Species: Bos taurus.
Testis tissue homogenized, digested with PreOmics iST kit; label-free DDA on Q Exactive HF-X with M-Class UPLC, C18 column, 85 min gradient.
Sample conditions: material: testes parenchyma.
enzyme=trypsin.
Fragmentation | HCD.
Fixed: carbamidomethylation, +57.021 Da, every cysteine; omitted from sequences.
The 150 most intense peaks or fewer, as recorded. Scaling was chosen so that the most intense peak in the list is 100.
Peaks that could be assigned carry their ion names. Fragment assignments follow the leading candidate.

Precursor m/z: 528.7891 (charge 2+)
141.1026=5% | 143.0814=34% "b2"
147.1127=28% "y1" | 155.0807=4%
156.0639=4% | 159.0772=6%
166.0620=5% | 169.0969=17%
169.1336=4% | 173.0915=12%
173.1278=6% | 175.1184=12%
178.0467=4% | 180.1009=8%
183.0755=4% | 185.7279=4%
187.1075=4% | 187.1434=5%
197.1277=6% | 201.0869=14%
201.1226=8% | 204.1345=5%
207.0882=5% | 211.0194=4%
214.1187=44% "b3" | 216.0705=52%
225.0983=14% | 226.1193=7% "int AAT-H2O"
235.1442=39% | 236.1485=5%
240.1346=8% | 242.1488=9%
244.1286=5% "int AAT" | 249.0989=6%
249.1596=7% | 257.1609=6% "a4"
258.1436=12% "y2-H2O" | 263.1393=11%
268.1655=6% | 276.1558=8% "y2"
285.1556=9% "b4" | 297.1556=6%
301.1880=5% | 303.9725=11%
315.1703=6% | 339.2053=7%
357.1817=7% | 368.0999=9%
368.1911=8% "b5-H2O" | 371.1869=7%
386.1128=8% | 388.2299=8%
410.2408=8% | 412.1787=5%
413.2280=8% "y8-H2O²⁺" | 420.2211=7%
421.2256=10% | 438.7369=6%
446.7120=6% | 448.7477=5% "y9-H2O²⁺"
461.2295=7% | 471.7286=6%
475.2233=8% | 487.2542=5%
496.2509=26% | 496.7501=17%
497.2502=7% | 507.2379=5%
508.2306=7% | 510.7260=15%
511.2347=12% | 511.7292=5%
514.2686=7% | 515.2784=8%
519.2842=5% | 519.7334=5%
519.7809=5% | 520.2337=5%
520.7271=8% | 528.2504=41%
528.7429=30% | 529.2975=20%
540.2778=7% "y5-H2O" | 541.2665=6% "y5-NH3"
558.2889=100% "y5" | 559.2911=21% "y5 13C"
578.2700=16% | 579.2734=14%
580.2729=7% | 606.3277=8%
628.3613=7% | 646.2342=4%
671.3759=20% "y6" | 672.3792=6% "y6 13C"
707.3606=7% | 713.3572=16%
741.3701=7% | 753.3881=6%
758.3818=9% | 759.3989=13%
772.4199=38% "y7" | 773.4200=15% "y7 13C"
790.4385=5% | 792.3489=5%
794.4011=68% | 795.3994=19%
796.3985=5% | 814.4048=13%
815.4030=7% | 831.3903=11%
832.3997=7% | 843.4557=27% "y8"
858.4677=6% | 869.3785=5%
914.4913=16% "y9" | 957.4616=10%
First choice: AAAATLPANEK
Probability: 99%
Elemental formula: C45H77N13O16 | Calculated mass: 1055.5611 Da | Cleavages seen: 7 of 10 | From protein: Solute carrier family 7 member 5 (SLC7A5, A0A3Q1LKY5) | Order taken from the database: P7-N9